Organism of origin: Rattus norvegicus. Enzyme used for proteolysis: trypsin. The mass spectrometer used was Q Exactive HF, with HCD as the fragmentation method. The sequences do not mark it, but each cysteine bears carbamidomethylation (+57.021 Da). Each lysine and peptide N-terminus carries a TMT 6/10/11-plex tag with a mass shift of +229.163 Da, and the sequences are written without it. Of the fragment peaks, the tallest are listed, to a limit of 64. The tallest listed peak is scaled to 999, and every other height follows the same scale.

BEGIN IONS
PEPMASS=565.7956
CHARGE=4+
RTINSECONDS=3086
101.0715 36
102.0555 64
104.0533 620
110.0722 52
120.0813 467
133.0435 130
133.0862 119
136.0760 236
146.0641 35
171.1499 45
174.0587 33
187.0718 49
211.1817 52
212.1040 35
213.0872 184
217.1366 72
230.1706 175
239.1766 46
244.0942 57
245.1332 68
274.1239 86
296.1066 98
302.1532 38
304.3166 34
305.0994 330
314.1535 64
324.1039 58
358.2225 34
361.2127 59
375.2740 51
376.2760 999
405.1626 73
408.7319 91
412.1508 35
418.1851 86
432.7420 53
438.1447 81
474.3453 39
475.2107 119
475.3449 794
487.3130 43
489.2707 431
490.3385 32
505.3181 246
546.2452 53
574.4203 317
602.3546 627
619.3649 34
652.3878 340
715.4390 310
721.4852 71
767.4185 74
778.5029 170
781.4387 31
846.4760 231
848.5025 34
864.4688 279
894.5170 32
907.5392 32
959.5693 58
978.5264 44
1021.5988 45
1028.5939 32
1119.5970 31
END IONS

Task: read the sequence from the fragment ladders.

The neutral mass is 2259.153 Da for the 4+ precursor at m/z 565.7956.

y ions read from the C-terminal end; the starting point is water plus a proton (19.018):
y1 376.2760: +357.2582 = K(+229.16)
y2 505.3181: +129.0421 = E
y3 652.3878: +147.0697 = F
y4 767.4185: +115.0307 = D
y5 864.4688: +97.0503 = P
y6 978.5264: +114.0576 = N
Delta mass, final y ion to intact peptide (MH+): 1281.63 = a gap (residues unknown)

b ions, from the N-terminus, starting at a proton (1.007):
b1 361.2127: +360.2054 = M with the terminal +229.16
b2 489.2707: +128.0580 = Q
b3 602.3546: +113.0839 = L/I
b4 715.4390: +113.0844 = L/I
b5 846.4760: +131.0370 = M
b6 959.5693: +113.0933 = L/I
b7 1119.5970: +160.0277 = C(+57.02)

Joining the ladders at b 1119.5970 and y 978.5264: 163.04 = Y

Peptide: MQLIMLCYNPDFEK | calculated mass: 2259.151 Da. The masses do not tell L from I, so that choice is not read from the ladders.

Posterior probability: 99%
Peaks accounted for: Imm-Q (101.07), Imm-E (102.06), Imm-M (104.05), Imm-F (120.08), Imm-C(cam) (133.04), Imm-Y (136.08), internal NP (212.10), internal PD (213.09), internal IM-CO (217.14), intact tag (230.17), internal IM (245.13), internal LC (274.12), internal CY-CO (296.11), internal CY (324.10), b(1) (361.21), y(1) (376.28), internal MLC (405.16), y(5) 2+ (432.74), internal CYN (438.14), y(2)-H2O (487.31), b(2) (489.27), y(2) (505.32), b(3) (602.35), y(3) (652.39), b(4) (715.44), y(4) (767.42), b(5) (846.48), y(5) (864.47), b(6) (959.57), y(6) (978.53), b(7) (1119.60)